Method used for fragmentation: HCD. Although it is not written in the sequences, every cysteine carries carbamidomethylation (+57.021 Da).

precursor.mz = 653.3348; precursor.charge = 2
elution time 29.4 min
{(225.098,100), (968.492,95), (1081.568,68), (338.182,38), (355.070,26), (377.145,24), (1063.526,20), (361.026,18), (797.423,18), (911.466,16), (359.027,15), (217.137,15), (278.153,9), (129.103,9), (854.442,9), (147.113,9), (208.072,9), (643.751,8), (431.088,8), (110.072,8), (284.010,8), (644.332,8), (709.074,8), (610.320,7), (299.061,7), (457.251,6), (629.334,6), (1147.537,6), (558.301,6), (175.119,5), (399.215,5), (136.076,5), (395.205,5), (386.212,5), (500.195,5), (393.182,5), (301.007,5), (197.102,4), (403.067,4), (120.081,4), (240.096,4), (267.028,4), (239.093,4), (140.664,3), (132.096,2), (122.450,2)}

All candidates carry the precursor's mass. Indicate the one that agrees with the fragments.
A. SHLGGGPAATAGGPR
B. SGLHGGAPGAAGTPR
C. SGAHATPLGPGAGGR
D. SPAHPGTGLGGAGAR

Choice A, SHLGGGPAATAGGPR. A count of matched b and y ions gives 14 for A, 7 for B, 1 for C and 3 for D.

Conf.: 99%
Ions assigned: 110.072 (Imm-H), 175.119 (y1), 197.102 (a2), 225.098 (b2), 338.182 (b3), 386.212 (y4), 395.205 (b4), 399.215 (y9 2+), 457.251 (y5), 558.301 (y6), 629.334 (y7), 644.332 (prec-H2O 2+), 797.423 (y9), 854.442 (y10), 911.466 (y11), 968.492 (y12), 1081.568 (y13)